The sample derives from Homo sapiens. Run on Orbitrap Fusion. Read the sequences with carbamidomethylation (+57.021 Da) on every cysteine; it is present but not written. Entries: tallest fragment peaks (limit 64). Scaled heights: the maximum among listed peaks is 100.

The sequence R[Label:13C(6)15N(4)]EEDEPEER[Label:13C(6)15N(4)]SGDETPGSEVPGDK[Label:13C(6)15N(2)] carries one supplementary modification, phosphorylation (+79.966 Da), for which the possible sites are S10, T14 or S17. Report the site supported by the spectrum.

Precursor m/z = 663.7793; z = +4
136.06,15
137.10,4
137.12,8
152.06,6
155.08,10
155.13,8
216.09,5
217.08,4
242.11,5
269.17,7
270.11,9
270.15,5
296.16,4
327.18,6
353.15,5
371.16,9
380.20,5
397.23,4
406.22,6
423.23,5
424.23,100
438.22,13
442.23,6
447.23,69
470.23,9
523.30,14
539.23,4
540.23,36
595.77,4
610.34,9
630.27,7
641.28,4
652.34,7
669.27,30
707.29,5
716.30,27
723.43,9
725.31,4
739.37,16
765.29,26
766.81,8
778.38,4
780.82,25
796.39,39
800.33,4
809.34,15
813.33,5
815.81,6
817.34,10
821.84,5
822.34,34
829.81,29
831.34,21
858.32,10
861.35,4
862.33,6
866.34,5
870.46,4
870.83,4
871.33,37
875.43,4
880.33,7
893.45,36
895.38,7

With the modification at S10, the peptide reads R[Label:13C(6)15N(4)]EEDEPEER[Label:13C(6)15N(4)]S[Phospho]GDETPGSEVPGDK[Label:13C(6)15N(2)]. Agreement with b12++ at 765.29 and b13++ at 829.81 is found for S10 but not for T14. There is a fit between y9++ at 447.23, y8 at 796.39 and y9 at 893.45 and S10, and none between y9++ at 447.23, y8 at 796.39 and y9 at 893.45 and S17.

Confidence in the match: 0.99
Peak annotations:
mz,ion
155.13,y1
270.15,y2
327.18,y3
424.23,y4
523.30,y5
652.34,y6
739.37,y7
796.39,y8
893.45,y9
447.23,y9++
296.16,b2
540.23,b4
669.27,b5
595.77,b9++
765.29,b12++
829.81,b13++
880.33,b14++
137.12,y1-H2O
406.22,y4-H2O
778.38,y8-H2O
875.43,y9-H2O
438.22,y9-H2O++
630.27,b10-H3PO4++
716.30,b12-H3PO4++
780.82,b13-H3PO4++
831.34,b14-H3PO4++
871.33,b14-H2O++
641.28,a5
155.08,int(PG)
217.08,int(SE)
242.11,int(PGS)
270.11,int(PGD)
371.16,int(PGSE)
470.23,int(PGSEV)